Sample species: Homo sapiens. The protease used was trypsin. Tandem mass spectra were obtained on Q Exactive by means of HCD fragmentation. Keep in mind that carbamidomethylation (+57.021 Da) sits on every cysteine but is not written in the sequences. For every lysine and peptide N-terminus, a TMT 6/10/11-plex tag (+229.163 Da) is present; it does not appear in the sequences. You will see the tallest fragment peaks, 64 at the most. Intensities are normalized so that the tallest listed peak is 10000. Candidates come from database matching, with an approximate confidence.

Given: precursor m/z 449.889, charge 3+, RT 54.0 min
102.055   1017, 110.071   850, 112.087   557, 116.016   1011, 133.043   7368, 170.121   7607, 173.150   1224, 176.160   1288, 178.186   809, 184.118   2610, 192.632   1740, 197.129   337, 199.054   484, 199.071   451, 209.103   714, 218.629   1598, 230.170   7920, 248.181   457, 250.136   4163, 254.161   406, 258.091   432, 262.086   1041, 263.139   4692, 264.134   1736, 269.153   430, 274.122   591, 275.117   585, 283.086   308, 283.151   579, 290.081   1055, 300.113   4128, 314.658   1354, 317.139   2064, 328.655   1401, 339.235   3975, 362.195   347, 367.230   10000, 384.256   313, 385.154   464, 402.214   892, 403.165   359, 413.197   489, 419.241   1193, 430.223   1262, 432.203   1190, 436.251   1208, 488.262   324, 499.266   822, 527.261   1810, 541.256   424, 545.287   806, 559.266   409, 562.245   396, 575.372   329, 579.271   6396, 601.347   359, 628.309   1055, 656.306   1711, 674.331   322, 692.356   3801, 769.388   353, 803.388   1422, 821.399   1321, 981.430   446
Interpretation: HCELCRPF
Est. probability: 99%
Chemical formula: C55[13C]4H91N16[15N]O15S2 | Explained intensity: 67% | Protein match: Laminin subunit beta-2 (LAMB2, P55268) | Residues: 385-392 | Protein's organism: Homo sapiens | Specificity: one end was not made by the enzyme | Residues the ladder does not order: P7-F8
Identified fragments:
367.230: b1
230.170: cleaved tag
133.043: imm. C(cam)
579.271: y4
263.139: y2
339.235: a1
692.356: y5
184.118: b1(2+)
317.139: internal CR
527.261: b2
264.134: b2(2+)
656.306: b3
803.388: y6-H2O
328.655: b3(2+)
821.399: y6
430.223: internal LCR
419.241: y3
290.081: internal CE
628.309: a3
262.086: internal CE-CO
102.055: imm. E
402.214: y3-NH3
110.071: imm. H
499.266: a2
274.122: internal LC
112.087: imm. R-NH3
385.154: internal CEL-H2O
981.430: y7
559.266: internal ELCR
254.161: internal RP
562.245: y4-NH3
403.165: internal CEL
769.388: b4
674.331: p(2+)